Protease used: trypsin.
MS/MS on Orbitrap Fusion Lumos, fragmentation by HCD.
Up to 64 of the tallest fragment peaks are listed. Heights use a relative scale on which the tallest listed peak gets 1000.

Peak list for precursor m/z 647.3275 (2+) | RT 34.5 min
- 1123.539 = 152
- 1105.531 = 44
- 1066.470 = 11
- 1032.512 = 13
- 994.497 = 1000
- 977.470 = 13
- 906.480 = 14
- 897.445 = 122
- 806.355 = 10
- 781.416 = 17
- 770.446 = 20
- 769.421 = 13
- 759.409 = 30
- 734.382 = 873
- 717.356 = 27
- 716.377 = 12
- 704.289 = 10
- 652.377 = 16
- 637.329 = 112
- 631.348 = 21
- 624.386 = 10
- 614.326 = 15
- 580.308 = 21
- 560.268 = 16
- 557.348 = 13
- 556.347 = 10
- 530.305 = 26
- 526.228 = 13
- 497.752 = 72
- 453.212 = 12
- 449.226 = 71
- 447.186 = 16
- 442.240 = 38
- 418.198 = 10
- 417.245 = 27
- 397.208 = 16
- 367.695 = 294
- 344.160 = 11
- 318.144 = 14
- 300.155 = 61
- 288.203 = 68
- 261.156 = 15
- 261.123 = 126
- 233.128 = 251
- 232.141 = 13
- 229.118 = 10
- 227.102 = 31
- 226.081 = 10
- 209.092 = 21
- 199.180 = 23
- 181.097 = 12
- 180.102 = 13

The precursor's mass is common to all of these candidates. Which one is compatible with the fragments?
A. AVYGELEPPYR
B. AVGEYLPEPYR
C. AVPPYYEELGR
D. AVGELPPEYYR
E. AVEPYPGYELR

E fits best. Number of matched b and y ions: 1 for A, 1 for B, 2 for C, 1 for D and 14 for E.

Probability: 0.99
Ions assigned:
- int EP-H2O, 209.092
- int EP, 227.102
- int VE, 229.118
- int PY-CO, 233.128
- int PY, 261.123
- y2, 288.203
- b3, 300.155
- int YPG, 318.144
- y6^2+, 367.695
- b4, 397.208
- y3, 417.245
- int PGYE, 447.186
- y7^2+, 449.226
- y8^2+, 497.752
- b5, 560.268
- y4, 580.308
- y5, 637.329
- y6-H2O, 716.377
- y6-NH3, 717.356
- y6, 734.382
- y7, 897.445
- y8-NH3, 977.470
- y8, 994.497
- y9-H2O, 1105.531
- y9, 1123.539